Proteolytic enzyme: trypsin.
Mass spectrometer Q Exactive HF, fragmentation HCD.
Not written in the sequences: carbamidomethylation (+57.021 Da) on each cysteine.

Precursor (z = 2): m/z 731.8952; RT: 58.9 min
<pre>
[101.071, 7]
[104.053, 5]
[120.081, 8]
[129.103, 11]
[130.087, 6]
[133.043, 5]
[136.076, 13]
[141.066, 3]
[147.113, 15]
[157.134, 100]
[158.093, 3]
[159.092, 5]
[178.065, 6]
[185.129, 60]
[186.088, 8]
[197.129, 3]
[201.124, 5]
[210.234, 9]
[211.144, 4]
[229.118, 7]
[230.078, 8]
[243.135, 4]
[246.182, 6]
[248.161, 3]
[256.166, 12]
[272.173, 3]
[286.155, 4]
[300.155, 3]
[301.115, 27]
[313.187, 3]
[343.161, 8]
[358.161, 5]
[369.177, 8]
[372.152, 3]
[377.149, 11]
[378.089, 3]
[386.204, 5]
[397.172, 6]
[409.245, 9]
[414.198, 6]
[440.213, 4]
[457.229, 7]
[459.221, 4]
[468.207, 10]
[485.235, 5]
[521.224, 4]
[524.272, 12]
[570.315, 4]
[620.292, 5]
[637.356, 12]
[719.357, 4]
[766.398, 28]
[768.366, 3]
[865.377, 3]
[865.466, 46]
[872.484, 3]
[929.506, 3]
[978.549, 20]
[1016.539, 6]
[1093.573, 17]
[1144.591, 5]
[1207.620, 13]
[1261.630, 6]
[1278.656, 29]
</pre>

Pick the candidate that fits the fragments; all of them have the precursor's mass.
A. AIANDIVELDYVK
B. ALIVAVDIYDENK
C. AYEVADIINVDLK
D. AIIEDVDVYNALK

Candidate A, AIANDIVELDYVK. Tally of matched b and y ions: 14 for A, 3 for B, 1 for C and 3 for D.

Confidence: near certain, 99%
Identified fragments: a2 (157.134), b2 (185.129), y7 (865.466), y11 (1278.656), y6 (766.398), int(AND) (301.115), y8 (978.549), y9 (1093.573), y1 (147.113), immonium Y (136.076), y10 (1207.620), y5 (637.356), y4 (524.272), b3 (256.166), y1-H2O (129.103), b5-NH3 (468.207), y3 (409.245), int(AN) (186.088), int(ND) (230.078), int(NDI) (343.161), int(DI) (229.118), int(DIVE) (457.229), y2 (246.182), y1-NH3 (130.087), int(IAND) (414.198), y11-NH3 (1261.630), b5 (485.235), int(ELD) (358.161), int(DI-CO) (201.124), int(ELDY) (521.224), int(EL) (243.135), int(AN-CO) (158.093)